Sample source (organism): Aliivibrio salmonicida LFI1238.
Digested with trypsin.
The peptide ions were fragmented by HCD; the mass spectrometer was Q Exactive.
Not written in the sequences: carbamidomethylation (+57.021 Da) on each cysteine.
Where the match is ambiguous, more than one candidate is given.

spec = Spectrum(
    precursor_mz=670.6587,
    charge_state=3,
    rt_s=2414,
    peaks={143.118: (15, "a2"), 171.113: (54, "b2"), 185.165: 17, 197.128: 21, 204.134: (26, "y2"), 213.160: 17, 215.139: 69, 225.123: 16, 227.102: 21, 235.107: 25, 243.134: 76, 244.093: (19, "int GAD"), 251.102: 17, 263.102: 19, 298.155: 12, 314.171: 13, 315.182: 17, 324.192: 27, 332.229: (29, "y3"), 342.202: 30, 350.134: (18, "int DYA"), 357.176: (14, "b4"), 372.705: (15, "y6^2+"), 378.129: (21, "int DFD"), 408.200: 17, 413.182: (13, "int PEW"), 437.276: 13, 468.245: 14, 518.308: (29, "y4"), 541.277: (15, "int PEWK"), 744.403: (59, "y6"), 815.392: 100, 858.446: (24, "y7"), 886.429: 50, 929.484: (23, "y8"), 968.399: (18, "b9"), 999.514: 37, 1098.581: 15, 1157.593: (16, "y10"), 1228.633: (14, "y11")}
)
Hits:
#1 LGADFDYADLANPEWKGK | secure
Modified residues: none
Molecular formula: C92H132N22O29
Theoretical neutral mass: 2008.9531 Da
Mass error: +0.6 ppm
Intensity explained: 40%
Protein: Iron(III) ABC transporter, periplasmic iron-compound-binding protein (fbpA, B6EL20)
Observed mass: 2008.954 Da
Order not fixed by the main ion series: L1-G2, A3-D4, F5-Y7, P13-E14, G17-K18